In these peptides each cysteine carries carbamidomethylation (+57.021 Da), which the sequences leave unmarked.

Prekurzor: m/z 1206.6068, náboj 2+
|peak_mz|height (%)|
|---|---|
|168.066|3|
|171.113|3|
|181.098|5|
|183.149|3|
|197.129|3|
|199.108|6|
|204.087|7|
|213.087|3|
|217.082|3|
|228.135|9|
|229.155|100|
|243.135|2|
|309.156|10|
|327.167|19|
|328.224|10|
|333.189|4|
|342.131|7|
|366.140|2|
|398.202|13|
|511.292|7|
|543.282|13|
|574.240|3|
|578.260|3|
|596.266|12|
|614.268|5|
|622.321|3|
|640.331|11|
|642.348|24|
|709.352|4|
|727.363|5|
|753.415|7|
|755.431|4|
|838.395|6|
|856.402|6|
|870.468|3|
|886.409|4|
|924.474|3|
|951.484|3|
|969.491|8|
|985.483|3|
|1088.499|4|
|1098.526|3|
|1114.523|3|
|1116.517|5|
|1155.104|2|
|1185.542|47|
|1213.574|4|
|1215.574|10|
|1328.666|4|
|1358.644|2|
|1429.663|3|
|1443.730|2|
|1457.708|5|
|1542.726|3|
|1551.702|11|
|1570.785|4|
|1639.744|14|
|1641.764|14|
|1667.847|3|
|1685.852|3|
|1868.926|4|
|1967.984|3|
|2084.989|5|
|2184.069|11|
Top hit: SEPTQALELTEDDIKEDGIVPL
Assignment confidence: 0.90
Next best: none in contention
Mods: none
Chemical formula: C104H170N24O41
Calculated monoisotopic mass: 2411.1955 Da
Precursor error: +1.5 ppm
Source protein: Thioredoxin-like protein 1 (Txnl1, Q8CDN6)
Residues: 212-233
Order not fixed by the main ion series: S1-E2, P3-L7, T10-I14, K15-I19, P21-L22
Explained peaks:
ion	m/z
b2	217.082
y2	229.155
PTQ-H2O internal	309.156
PTQ internal	327.167
y3	328.224
PTQA internal	398.202
PTQAL internal	511.292
b6-H2O	596.266
PTQALE internal	640.331
b7-H2O	709.352
b7	727.363
b8-H2O	838.395
b8	856.402
b9-H2O	951.484
b9	969.491
y13	1443.730
b14	1542.726
y15-H2O	1667.847
y15	1685.852
b19	2084.989
b20	2184.069

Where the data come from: The sample material stems from Mus musculus. Sample conditions: strain: NOD; material: pancreatic islets. Protease used: trypsin. Which instrument? timsTOF. Fragments with a clear isotope pattern were recalculated as singly charged ions.